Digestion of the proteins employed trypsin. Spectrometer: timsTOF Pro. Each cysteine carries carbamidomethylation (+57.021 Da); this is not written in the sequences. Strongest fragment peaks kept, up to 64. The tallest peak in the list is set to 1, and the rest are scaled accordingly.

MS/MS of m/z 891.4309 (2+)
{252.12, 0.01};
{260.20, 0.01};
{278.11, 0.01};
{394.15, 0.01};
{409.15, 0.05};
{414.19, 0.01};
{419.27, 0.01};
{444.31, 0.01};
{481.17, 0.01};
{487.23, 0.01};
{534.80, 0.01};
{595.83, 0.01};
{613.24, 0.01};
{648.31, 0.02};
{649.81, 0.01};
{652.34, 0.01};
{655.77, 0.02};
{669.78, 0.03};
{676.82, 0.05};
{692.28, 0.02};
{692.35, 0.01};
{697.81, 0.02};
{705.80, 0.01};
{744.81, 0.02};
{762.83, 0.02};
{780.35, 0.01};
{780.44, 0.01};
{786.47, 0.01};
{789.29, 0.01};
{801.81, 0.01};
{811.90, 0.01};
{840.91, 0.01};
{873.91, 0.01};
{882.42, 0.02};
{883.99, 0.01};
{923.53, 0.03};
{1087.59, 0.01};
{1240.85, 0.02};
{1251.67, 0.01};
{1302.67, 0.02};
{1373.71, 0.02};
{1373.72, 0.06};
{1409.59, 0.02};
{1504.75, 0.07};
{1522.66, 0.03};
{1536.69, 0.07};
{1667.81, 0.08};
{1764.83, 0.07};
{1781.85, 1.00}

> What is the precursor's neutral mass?
Mass (neutral) 1780.847 Da, computed as (m/z − 1.00728) × 2.

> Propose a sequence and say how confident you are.
NYMADTYHNDIALIK [0.99]

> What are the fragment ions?
y2 = 260.20, b2 = 278.11, b3 = 409.15, y4 = 444.31, internal-YMAD = 481.17, b10++ = 613.24, b11++ = 669.78, y7 = 786.47, precursor-H2O++ = 882.42, y8 = 923.53, y11 = 1302.67, y12 = 1373.71, b12 = 1409.59, y13 = 1504.75, b13 = 1522.66, y14 = 1667.81, precursor = 1781.85

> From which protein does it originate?
coagulation factor Xa (f10, A0A6P6NQU5, Carassius auratus), residues 324 to 338 (not unique: other genes encoding it, 4).

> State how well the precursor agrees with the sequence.
The calculated m/z equals 891.4300; accordingly, the error equals +1.0 ppm.

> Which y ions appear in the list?
y2, y4, y7, y8, y11, y12, y13 and y14.